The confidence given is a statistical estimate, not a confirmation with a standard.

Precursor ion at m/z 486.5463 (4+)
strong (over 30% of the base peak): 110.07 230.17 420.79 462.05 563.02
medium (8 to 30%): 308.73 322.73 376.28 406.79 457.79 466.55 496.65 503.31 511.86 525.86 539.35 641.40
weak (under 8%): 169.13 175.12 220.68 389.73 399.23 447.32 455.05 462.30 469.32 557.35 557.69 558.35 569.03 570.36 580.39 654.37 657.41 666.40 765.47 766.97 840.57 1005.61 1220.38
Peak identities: prec-H3PO4++++ 462.05, b4++ 420.79, cleaved tag 230.17, imm H 110.07, b6++ 525.86, b2++ 322.73, y7-H3PO4++ 503.31, y1+ 376.28, prec-H3PO4++++ 13C 462.30, b5++ 469.32, y7-H3PO4+ 1005.61, b9-H3PO4++ 657.41, b4+ 840.57
Potential peptides:
1. [TMT6plex]-GK[TMT6plex]PVPIHGS[Phospho]RK[TMT6plex], 99%
Calculated monoisotopic mass: 1942.1486 Da
Explained intensity: 59%
Species: Mus musculus
Observed mass: 1942.156 Da
Order not shown by the fragments: G1-K2, P3-V4, H7-R10

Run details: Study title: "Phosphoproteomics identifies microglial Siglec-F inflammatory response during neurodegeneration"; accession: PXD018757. Sample source (organism): Mus musculus. Sample conditions: method: TMT labelled, phosphopeptide enrichment, LC-MS/MS. The digestion used trypsin. Ion dissociation was performed by HCD.